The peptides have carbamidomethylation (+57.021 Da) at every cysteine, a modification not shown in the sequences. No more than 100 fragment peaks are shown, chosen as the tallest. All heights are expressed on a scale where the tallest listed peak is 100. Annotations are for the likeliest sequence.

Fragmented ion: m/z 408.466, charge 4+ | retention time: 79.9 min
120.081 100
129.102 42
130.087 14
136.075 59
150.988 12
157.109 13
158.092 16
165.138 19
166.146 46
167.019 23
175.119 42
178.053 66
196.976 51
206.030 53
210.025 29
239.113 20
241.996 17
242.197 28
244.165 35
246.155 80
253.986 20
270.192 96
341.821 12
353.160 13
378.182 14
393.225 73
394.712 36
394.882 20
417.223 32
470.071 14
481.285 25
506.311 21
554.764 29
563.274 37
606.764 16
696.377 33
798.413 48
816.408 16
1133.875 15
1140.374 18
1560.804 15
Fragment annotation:
120.081 imm F
270.192 b2
246.155 y2
393.225 y3
136.075 imm Y
798.413 y6
175.119 y1
563.274 b9^2+
696.377 b6
417.223 b7^2+
554.764 b9-17^2+
242.197 a2
481.285 b4
506.311 y4
239.113 internal-TH
158.092 y1-17
816.408 b7-17
157.109 y1-18
Peptide: RLPNNTHYELFAR (0.99)
PTMs: none
Elemental formula: C73H111N23O20
Calculated mass: 1629.8376 Da
Matched intensity: 56%
Observed mass: 1629.835 Da
Residues the ladder does not order: R1-L2, P3-N4, N5-T6, Y8-E9

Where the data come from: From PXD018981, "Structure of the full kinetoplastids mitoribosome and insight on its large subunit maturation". Organisms in this study: Leishmania tarentolae and Trypanosoma cruzi cruzi. The digestion used trypsin. The instrument was Q Exactive.